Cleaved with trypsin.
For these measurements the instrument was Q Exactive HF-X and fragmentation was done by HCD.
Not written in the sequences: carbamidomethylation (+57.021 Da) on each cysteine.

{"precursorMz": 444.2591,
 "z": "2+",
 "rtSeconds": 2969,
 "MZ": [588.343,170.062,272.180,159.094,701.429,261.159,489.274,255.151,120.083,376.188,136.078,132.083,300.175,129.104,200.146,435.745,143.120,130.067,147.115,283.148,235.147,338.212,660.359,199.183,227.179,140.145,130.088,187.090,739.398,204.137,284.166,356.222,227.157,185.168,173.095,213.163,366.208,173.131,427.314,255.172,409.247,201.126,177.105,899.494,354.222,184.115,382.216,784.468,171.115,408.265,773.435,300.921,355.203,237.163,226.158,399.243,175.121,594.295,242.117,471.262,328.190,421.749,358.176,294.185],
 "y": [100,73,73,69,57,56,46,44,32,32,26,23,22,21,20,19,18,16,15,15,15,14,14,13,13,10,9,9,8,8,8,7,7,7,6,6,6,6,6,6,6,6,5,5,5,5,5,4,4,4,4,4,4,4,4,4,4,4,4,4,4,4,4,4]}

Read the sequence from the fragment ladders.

Precursor m/z 444.2591 at 2+ works out to 886.504 Da neutral mass.

y series read C-terminus first; origin at water plus a proton (19.018):
y1 147.115: +128.097 = K
y2 204.137: +57.022 = G
y3 261.159: +57.022 = G
y4 376.188: +115.029 = D
y5 489.274: +113.086 = L/I
y6 588.343: +99.069 = V
y7 701.429: +113.086 = L/I
What remains between the final y ion and the whole peptide (MH+)? 186.08 = W

The b series is read from the N-terminus and starts from a proton (1.007):
b2 300.175: +299.168 = a gap (could be L/I + W, in either order)
b3 399.243: +99.068 = V

The matched sequence, WLVLDGGK, has a theoretical mass of 886.491 Da. The ladders do not distinguish L from I.

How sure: 99%
Ion assignments:
y1-H2O	129.104
y1-NH3	130.088
y1	147.115
immonium W	159.094
internal LV-CO	185.168
y2	204.137
internal LV	213.163
y3	261.159
a2	272.180
b2	300.175
internal VLD	328.190
y4-H2O	358.176
y4	376.188
b3	399.243
precursor-NH3(2+)	435.745
y5-H2O	471.262
y5	489.274
y6	588.343
y7	701.429